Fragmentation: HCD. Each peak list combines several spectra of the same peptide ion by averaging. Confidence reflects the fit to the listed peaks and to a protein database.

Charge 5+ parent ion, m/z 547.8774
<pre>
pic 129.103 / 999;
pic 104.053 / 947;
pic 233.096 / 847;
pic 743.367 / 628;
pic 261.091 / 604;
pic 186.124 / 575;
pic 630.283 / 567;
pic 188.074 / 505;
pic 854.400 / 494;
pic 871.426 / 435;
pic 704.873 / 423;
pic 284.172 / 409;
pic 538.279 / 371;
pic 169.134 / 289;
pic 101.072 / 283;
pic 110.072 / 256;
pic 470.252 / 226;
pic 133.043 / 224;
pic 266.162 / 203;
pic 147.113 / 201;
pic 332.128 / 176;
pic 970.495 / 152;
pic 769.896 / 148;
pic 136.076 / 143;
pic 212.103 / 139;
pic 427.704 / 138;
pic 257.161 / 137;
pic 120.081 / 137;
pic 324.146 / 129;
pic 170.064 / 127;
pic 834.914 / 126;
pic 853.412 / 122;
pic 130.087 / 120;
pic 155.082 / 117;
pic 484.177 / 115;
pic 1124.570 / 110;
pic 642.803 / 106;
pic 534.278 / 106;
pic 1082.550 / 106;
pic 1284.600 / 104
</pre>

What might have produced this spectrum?
MEAAGKPTNKPNLVC(cam)GPVQIC(cam)WHK
Confidence: 99%

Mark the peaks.
imm Q 101.072
imm M 104.053
imm H 110.072
y1-H2O 129.103
y1-NH3 130.087
imm C(cam) 133.043
y1 147.113
int. GP 155.082
int. GK 186.124
int. PN 212.103
a2 233.096
int. AGK 257.161
b2 261.091
y2-H2O 266.162
y2 284.172
int. WH 324.146
b3 332.128
y6-NH3^2 427.704
y3 470.252
int. C(cam)WH 484.177
y8^2 534.278
y4 630.283
y10^2 642.803
y5 743.367
b16^2 834.914
y6 871.426
y7 970.495
y9 1124.570
y10 1284.600

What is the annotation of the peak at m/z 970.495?
The ion observed at m/z 970.495 is y7. It represents the last 7 residues (VQICWHK), charge 1+.

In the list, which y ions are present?
y1, y2, y3, y4, y5, y6, y7, y8, y9 and y10.

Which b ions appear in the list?
b2, b3 and b16.